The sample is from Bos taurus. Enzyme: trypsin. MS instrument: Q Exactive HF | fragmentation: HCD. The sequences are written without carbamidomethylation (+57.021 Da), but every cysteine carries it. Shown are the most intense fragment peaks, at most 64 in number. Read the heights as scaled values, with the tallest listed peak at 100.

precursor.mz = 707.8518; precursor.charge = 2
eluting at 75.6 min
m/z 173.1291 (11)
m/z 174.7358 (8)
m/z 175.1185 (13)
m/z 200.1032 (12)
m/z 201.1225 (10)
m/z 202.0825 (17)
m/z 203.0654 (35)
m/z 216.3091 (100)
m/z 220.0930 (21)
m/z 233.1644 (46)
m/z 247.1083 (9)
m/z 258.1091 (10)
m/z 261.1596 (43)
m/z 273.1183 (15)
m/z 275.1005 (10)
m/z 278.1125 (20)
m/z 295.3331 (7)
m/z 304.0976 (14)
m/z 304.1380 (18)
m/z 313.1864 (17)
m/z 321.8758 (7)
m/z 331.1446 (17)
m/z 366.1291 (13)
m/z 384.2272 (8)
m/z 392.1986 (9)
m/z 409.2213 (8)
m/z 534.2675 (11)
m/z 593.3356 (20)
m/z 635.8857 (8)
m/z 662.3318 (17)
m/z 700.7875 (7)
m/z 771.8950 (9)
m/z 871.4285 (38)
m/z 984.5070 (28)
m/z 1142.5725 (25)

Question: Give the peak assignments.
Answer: 175.1185 [y1 +R] | 409.2213 [y3 +FS] | 593.3356 [y5 +AL] | 871.4285 [y7 +YD] | 984.5070 [y8 +L] | 1142.5725 [y10 +SA] | 273.1183 [b3 +SGQ] | 392.1986 [y3-NH3]

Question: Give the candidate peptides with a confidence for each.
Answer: SGQSALYDALFSR
Confidence: very high

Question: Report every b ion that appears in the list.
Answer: b3.

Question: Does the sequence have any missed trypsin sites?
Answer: Missed cleavages: none.